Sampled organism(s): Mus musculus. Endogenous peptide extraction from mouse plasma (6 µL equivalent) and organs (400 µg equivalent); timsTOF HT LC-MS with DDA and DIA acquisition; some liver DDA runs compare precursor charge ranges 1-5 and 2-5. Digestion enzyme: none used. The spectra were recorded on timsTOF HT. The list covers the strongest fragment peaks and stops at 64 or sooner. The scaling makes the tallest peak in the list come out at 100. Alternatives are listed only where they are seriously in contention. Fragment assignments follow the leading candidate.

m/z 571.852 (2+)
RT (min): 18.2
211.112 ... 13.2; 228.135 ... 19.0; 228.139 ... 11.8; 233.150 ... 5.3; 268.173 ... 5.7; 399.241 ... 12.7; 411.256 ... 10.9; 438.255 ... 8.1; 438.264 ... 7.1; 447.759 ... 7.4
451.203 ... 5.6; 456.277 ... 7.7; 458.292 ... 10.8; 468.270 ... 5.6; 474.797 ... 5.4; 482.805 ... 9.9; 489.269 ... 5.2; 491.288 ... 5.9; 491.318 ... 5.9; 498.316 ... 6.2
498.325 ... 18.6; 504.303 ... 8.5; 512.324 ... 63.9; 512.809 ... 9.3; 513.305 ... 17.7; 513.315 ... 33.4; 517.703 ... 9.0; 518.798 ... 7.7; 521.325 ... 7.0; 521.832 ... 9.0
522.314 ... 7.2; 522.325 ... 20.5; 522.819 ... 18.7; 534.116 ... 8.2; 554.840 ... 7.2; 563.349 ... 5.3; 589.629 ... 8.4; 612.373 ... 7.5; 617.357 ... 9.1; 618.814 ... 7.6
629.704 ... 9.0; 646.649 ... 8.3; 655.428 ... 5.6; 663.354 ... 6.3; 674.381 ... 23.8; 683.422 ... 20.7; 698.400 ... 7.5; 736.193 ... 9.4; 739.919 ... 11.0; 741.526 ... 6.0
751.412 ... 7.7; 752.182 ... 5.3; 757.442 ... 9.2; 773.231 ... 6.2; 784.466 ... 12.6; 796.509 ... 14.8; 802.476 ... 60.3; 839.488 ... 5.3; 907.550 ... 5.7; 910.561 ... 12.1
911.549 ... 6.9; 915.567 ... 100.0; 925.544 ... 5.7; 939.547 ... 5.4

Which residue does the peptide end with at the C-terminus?
Threonine (T)

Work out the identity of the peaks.
915.57,y8
512.32,b9²⁺
802.48,y7
674.38,y6
228.14,b2
513.31,y9-H2O²⁺
399.24,b7²⁺
784.47,y7-H2O
910.56,b8
458.29,y8²⁺
617.36,y5
522.31,y9²⁺
233.15,y2

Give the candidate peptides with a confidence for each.
VQLKGRDLLT [99%]

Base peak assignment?
m/z 915.567 corresponds to y8, i.e. the last 8 residues (LKGRDLLT), charge 1+.

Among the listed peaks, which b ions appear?
b2, b7, b8 and b9.